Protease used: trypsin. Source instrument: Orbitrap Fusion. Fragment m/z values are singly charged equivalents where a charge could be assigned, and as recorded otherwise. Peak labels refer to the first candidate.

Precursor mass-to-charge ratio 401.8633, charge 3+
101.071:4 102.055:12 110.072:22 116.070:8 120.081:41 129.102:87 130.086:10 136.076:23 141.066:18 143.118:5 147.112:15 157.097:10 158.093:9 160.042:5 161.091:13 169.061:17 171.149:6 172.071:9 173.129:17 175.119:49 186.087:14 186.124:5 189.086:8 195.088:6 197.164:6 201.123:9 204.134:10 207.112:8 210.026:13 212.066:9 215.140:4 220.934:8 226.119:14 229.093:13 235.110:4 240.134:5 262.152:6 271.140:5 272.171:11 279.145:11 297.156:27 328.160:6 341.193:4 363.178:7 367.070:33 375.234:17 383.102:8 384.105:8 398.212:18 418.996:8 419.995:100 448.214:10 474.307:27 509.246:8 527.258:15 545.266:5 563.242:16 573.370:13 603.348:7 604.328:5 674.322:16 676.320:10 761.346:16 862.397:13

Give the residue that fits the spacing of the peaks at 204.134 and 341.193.
Observed difference: 137.059. Matching residue: histidine (H). Residue mass: 137.059.

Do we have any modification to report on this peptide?
None to report.

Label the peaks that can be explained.
y1 147.112, y2 204.134, y3 341.193, y4 398.212, y5 527.258, y6 674.322, y7 761.346, y8 862.397, b2 186.087, y1-18 129.102, y1-17 130.086, y2-18 186.124, y5-18 509.246, b2-17 169.061, a2 158.093, NGV internal 271.140, imm E 102.055, imm H 110.072, imm F 120.081

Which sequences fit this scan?
ANGVTSFEGHGK
Confidence in the match: 99%
Runners-up: none in contention

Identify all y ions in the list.
y1, y2, y3, y4, y5, y6, y7 and y8.

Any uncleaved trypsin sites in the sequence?
It has none.

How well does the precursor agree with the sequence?
Error in ppm: +0.1 (calculated m/z 401.8633).

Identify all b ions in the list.
b2.